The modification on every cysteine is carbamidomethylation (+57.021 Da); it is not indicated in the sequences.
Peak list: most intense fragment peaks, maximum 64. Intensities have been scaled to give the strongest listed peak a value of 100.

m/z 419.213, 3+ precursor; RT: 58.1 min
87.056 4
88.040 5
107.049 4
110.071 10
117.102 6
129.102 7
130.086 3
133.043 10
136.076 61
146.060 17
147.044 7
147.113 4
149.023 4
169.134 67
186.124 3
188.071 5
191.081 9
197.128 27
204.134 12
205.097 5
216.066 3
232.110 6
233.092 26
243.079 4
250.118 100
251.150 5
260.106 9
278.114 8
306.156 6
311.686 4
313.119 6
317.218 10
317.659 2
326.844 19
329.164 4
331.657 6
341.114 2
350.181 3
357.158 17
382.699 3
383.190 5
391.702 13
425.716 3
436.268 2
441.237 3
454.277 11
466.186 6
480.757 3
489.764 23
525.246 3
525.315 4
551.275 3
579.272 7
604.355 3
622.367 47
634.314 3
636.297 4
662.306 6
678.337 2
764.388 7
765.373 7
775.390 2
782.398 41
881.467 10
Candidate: NYPVCPAHLGK (prob. 0.99)
Modifications: only the fixed ones
Formula: C56H86N16O15S
Calculated monoisotopic mass: 1254.6179 Da
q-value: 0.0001
From protein: NAD(P)H-quinone oxidoreductase subunit N, chloroplastic (ndhN, Q9LVM2)
Position in protein: 118-128
Species: Arabidopsis thaliana
Marked peaks: 87.056 is a1+, 110.071 is H immonium, 129.102 is y1-H2O+, 130.086 is y1-NH3+, 133.043 is C(cam) immonium, 136.076 is Y immonium, 147.113 is y1+, 169.134 is int. PV-CO, 186.124 is y2-H2O+, 197.128 is int. PV, 204.134 is y2+, 250.118 is a2+, 251.150 is int. HL, 260.106 is b2-H2O+, 278.114 is b2+, 306.156 is int. PAH, 311.686 is y6++, 317.218 is y3+, 326.844 is y9+++, 357.158 is b3-H2O+, 383.190 is y7-NH3++, 391.702 is y7++, 436.268 is y4-H2O+, 441.237 is y8++, 454.277 is y4+, 466.186 is int. CPAH, 489.764 is y9++, 525.246 is int. PVCPA, 525.315 is y5+, 622.367 is y6+, 662.306 is int. PVCPAH, 765.373 is y7-NH3+, 782.398 is y7+, 881.467 is y8+

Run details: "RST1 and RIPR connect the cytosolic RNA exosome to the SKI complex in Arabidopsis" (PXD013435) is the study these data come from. The sample comes from Arabidopsis thaliana. Recorded for this sample: strain: Col-0; material: flower buds. Digestion: trypsin. Data were collected on Q Exactive.